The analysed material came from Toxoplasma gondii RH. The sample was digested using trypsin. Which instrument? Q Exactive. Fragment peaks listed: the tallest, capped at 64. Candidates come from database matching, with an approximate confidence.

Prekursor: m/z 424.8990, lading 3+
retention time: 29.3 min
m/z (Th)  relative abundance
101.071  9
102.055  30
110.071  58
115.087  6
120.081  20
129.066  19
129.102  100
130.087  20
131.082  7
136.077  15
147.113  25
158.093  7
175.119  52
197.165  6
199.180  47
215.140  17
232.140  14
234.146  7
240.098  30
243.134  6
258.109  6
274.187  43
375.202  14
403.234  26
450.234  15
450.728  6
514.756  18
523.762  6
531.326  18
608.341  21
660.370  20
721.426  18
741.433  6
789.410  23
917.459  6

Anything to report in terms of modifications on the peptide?
None.

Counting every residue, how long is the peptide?
10 residues.

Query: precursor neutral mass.
1271.675 Da, obtained as 3 × (m/z − 1.00728).

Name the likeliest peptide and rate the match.
LLEQEEKEVR [0.99]

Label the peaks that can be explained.
mz,ion
175.119,y1+
199.180,a2+
274.187,y2+
102.055,E immonium
403.234,y3+
789.410,y6+
660.370,y5+
531.326,y4+
514.756,y8-H2O++
450.234,y7-H2O++
101.071,Q immonium
158.093,y1-NH3+
917.459,y7+
450.728,y7-NH3++
523.762,y8++

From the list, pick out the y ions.
y1, y2, y3, y4, y5, y6, y7 and y8.